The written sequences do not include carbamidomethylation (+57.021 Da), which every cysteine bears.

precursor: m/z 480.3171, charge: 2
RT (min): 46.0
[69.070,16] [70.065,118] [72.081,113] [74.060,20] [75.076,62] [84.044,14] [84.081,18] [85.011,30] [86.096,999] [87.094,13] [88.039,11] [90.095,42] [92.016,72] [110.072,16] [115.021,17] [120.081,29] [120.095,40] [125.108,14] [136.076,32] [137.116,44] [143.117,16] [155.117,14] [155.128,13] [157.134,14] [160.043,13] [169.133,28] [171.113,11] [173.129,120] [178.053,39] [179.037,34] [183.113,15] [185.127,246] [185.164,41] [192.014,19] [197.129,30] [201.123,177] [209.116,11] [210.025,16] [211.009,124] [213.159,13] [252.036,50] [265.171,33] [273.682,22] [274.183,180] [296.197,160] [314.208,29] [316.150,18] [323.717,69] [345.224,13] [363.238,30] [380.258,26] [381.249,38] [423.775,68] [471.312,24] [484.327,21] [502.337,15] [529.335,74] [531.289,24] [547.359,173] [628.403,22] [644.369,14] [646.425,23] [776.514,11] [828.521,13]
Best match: LSIVPVR(+10)R(+10) (prob. 98%)
Chemical formula: C30[13C]12H78N6[15N]8O10
Calculated mass: 958.6191 Da
Bonds covered: 5 of 7
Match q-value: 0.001
Protein: Small ribosomal subunit protein uS5 (RPS2, P15880)
Taxon: Homo sapiens
Precursor neutral mass: 958.620 Da
What each peak is: 70.065: immonium P, 72.081: immonium V, 86.096: immonium L/I, 169.133: int VP-CO, 173.129: a2, 183.113: b2-H2O, 185.127: y1, 185.164: int IV-CO, 197.129: int VP, 201.123: b2, 213.159: int IV, 274.183: y4++, 296.197: b3-H2O, 314.208: b3, 323.717: y5++, 363.238: int PVR(+10), 380.258: y6++, 423.775: y7++, 471.312: prec-H2O++, 547.359: y4, 646.425: y5

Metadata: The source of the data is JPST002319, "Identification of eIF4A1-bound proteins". The sample was sourced from Homo sapiens. Sample conditions: strain: HEK293; material: cells; extract: streptavidin pulldown; silac mix: light naive cells vs heavy SBP-tagged eIF4A1-expressing cells. Cleaved with trypsin. The instrument used was Q Exactive.